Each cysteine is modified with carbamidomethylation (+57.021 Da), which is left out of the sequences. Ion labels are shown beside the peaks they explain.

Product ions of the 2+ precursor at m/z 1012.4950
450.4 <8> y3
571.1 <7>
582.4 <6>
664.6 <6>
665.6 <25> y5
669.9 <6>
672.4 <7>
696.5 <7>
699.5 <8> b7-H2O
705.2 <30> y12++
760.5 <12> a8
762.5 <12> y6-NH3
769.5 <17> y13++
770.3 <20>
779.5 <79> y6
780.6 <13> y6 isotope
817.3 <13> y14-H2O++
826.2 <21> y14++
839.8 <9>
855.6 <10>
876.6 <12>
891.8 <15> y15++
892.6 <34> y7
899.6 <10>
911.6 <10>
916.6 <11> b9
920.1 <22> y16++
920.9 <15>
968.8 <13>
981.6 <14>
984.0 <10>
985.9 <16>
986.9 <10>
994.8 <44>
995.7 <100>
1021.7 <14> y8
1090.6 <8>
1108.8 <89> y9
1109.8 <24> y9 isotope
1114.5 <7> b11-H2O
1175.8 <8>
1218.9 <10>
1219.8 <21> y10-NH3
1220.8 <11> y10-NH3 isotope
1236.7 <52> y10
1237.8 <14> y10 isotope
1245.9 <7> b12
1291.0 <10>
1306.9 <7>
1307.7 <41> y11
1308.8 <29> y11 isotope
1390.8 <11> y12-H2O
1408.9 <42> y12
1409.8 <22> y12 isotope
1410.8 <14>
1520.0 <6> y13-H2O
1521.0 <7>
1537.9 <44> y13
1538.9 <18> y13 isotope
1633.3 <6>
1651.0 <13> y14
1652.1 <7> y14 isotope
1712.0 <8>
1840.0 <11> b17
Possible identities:
#1 ANGMIETAQSEINSQK[+8.0142]ER[+10.0083] (confidence 99%)
PTMs: a heavy SILAC label on K16 and a heavy SILAC label on R18
Calculated monoisotopic mass: 2022.9759 Da
Share of listed intensity explained: 66%
Taxon: Staphylococcus aureus
Neutral mass: 2022.975 Da

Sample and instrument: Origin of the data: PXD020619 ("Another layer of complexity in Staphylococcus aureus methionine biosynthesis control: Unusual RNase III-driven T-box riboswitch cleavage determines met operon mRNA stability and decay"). The material is from Staphylococcus aureus subsp. aureus str. Newman. Sample details: strain: Newman; material: cells; medium: chemically defined medium without methionine; treatment: methionine addition after methionine deprivation; dose: 10 mM methionine. The protease here was trypsin. MS2 resolution: low (0.5 m/z tolerance).